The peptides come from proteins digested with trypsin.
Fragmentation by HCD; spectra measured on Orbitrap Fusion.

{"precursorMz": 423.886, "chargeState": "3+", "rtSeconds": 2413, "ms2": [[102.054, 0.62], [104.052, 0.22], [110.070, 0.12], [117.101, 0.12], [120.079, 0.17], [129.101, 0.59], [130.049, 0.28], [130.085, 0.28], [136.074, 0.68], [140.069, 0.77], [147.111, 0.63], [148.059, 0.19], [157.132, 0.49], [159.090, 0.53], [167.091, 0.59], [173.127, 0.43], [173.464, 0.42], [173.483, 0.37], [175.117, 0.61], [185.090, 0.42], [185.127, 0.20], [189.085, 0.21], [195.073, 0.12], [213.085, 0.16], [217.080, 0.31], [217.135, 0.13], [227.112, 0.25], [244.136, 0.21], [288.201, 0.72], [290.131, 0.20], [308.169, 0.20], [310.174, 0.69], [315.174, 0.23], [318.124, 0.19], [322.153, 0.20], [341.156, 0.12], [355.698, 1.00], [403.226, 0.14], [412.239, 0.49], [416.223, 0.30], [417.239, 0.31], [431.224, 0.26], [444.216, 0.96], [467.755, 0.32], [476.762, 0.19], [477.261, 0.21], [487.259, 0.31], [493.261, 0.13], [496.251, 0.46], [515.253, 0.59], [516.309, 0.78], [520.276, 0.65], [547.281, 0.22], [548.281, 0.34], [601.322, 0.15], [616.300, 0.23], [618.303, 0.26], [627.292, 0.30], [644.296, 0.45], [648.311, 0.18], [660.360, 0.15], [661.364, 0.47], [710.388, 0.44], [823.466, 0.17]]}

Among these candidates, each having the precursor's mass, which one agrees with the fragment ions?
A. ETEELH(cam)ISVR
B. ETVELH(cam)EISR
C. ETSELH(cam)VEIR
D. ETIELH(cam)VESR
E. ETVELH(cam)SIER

Option: C; peptide: ETSELH(cam)VEIR.

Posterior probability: 90%
Fragment annotation: y1 at 175.117; y2 at 288.201; y3 at 417.239; y4 at 516.309; y5 at 710.388; y5++ at 355.698; y6 at 823.466; y6++ at 412.239; y7++ at 476.762; y8++ at 520.276; b3 at 318.124; y7-H2O++ at 467.755; b2-H2O at 213.085; a1 at 102.054; a3 at 290.131; imm H at 110.070; y7++ iso1 at 477.261